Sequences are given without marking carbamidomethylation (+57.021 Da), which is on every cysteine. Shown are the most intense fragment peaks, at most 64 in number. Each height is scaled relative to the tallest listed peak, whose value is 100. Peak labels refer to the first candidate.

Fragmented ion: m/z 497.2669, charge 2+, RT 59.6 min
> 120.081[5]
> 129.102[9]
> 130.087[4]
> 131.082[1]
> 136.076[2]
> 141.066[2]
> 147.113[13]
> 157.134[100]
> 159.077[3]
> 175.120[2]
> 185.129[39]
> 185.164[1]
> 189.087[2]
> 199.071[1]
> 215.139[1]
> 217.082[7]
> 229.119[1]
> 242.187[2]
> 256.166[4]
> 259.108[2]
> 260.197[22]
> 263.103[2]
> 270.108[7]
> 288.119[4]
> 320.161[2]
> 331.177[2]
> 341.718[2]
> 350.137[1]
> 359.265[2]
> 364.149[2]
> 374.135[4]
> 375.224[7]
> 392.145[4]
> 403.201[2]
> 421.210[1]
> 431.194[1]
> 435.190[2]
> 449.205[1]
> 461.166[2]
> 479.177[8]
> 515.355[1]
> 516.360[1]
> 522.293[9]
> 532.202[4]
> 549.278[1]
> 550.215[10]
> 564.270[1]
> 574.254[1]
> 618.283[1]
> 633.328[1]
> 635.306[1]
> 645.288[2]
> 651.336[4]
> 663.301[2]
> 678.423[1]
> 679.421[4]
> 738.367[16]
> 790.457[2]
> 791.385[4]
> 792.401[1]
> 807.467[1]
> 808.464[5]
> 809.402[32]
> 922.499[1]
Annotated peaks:
* 147.11 = y1
* 260.20 = y2
* 375.22 = y3
* 522.29 = y4
* 651.34 = y5
* 738.37 = y6
* 809.40 = y7
* 185.13 = b2
* 256.17 = b3
* 129.10 = y1-H2O
* 130.09 = y1-NH3
* 242.19 = y2-H2O
* 633.33 = y5-H2O
* 157.13 = a2
* 131.08 = internal-AS-CO
* 141.07 = internal-AS-H2O
* 159.08 = internal-AS
* 189.09 = internal-SE-CO
* 199.07 = internal-SE-H2O
* 217.08 = internal-SE
* 229.12 = internal-DI
* 263.10 = internal-FD
* 270.11 = internal-ASE-H2O
* 288.12 = internal-ASE
* 364.15 = internal-SEF
* 374.14 = internal-EFD-H2O
* 392.15 = internal-EFD
* 435.19 = internal-ASEF
* 479.18 = internal-SEFD
* 120.08 = F immonium
Sequence: ALASEFDIK (prob. 99%)
Modified residues: none; Monoisotopic mass: 992.5179 Da; Error: +1.4 ppm; Bonds covered: 7 of 8; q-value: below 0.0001; From protein: Protein disulfide-isomerase (A0A3Q7GX88); Position in protein: 100-108; Protein's organism: Solanum lycopersicum; Measured neutral mass: 992.519 Da
Looks chimeric with: AIEYGVVLK/2 at m/z 496.30, with y3 359.27, y5 515.36, y6 678.42, y7 807.47

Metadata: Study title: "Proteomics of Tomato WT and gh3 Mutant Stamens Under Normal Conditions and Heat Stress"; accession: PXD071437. Taxonomy: Solanum lycopersicum. Experimental condition: strain: Micro-Tom; material: stamens from 10 mm floral buds. The protease used was trypsin. Spectra were acquired on Q Exactive.